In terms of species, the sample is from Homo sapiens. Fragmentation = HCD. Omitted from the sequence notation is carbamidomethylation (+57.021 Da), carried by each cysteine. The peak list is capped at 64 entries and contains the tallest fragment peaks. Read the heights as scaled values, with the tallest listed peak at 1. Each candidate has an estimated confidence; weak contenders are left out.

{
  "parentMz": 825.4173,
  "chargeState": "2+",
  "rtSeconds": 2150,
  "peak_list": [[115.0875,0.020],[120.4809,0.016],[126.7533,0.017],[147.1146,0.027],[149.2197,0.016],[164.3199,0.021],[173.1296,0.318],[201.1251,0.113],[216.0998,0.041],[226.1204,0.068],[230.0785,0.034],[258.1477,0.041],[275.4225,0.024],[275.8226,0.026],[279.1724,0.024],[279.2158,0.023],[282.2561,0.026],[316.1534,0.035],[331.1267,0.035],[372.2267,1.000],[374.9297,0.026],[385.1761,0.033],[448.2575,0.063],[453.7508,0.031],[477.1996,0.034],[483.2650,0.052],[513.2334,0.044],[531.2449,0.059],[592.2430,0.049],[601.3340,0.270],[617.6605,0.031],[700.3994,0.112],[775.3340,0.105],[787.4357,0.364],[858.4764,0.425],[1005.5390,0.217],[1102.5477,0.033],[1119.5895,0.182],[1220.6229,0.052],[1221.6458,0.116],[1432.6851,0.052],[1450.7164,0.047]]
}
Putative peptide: SLDNTNFASVTQPQK
Estimated probability: 0.99
Also possible: none found
Modifications: none | Precursor mass error: +8.7 ppm | Intensity explained: 85% | Taxon: Homo sapiens
Peak annotations: [(147.1146, "y1"), (173.1296, "a2"), (201.1251, "b2"), (216.0998, "internal NT"), (226.1204, "internal QP"), (230.0785, "internal DN"), (258.1477, "y2-NH3"), (316.1534, "b3"), (331.1267, "internal DNT"), (372.2267, "y3"), (483.2650, "y4-NH3"), (513.2334, "b5-H2O"), (531.2449, "b5"), (601.3340, "y5"), (700.3994, "y6"), (775.3340, "b7-NH3"), (787.4357, "y7"), (858.4764, "y8"), (1005.5390, "y9"), (1102.5477, "y10-NH3"), (1119.5895, "y10"), (1220.6229, "y11"), (1432.6851, "y13-NH3")]